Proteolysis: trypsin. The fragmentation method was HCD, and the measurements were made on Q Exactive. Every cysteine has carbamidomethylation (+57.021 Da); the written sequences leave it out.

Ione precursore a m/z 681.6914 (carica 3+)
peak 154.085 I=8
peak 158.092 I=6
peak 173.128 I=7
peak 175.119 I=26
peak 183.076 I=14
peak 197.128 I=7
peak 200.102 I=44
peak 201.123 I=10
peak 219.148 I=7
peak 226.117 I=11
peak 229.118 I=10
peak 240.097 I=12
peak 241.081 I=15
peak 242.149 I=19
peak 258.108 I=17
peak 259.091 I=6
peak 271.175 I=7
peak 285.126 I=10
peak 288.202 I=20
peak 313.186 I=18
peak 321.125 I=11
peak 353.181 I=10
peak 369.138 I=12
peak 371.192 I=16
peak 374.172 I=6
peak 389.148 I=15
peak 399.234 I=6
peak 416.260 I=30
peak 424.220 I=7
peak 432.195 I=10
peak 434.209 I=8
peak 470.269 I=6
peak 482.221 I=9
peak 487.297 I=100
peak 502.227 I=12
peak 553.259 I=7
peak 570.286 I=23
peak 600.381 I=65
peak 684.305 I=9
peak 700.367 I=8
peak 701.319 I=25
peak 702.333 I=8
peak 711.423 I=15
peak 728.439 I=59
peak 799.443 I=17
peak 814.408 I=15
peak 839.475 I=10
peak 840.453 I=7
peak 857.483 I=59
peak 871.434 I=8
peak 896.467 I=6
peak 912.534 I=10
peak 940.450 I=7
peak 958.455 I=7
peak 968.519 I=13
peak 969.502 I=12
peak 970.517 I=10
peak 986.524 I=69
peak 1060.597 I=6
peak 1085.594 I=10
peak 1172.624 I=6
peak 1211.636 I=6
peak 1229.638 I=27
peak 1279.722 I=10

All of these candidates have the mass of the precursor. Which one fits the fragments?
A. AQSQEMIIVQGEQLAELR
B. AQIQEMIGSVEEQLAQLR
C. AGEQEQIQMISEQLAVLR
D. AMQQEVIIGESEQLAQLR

AQIQEMIGSVEEQLAQLR, listed as B.

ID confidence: 99%
Peak labels: 175.119: y1, 288.202: y2, 416.260: y3, 487.297: y4, 600.381: y5, 728.439: y6, 857.483: y7, 986.524: y8, 1085.594: y9, 1172.624: y10, 1229.638: y11, 200.102: b2, 313.186: b3, 570.286: b5, 701.319: b6, 814.408: b7, 871.434: b8, 958.455: b9, 158.092: y1-NH3, 271.175: y2-NH3, 399.234: y3-NH3, 470.269: y4-NH3, 839.475: y7-H2O, 840.453: y7-NH3, 968.519: y8-H2O, 969.502: y8-NH3, 1211.636: y11-H2O, 183.076: b2-NH3, 424.220: b4-NH3, 553.259: b5-NH3, 684.305: b6-NH3, 940.450: b9-H2O, 201.123: int(VE-CO), 229.118: int(VE), 240.097: int(QE-H2O), 241.081: int(EE-H2O), 242.149: int(QI), 258.108: int(QE), 259.091: int(EE), 353.181: int(IQE-H2O), 371.192: int(IQE), 374.172: int(EMI), 389.148: int(QEM)